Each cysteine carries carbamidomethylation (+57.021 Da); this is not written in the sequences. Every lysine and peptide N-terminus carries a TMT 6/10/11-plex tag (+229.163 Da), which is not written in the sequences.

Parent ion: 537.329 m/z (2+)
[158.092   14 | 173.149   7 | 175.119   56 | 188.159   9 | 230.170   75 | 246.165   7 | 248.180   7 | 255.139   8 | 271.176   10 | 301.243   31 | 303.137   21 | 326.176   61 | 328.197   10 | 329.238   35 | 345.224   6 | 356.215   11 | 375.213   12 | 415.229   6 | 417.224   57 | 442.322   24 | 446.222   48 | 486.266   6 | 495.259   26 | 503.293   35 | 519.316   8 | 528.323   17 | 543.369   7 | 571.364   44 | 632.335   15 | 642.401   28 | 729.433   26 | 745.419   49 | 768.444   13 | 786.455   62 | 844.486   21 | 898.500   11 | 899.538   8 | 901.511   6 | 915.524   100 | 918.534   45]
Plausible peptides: {"VLEASGLR": "99%"}
Modifications: only the fixed ones | Formula: C44[13C]4H85N12[15N]O14 | Calculated mass: 1072.6443 Da | Share of listed intensity explained: 55% | Backbone bonds with an ion: 7 of 7 | Precursor neutral mass: 1072.643 Da | Order not shown by the fragments: none
Identified fragments:
y(1)-17	158.092
y(1)	175.119
cleaved tag	230.170
y(2)-17	271.176
a(1)	301.243
y(3)-17	328.197
b(1)	329.238
y(3)	345.224
y(4)-17	415.229
b(2)	442.322
y(5)-17	486.266
y(5)	503.293
parent-18^2	528.323
a(3)	543.369
b(3)	571.364
y(6)	632.335
b(4)	642.401
b(5)	729.433
y(7)	745.419
b(6)-18	768.444
b(6)	786.455
b(7)	899.538

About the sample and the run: The peptides come from proteins digested with trypsin. Spectrometer: Orbitrap Fusion Lumos.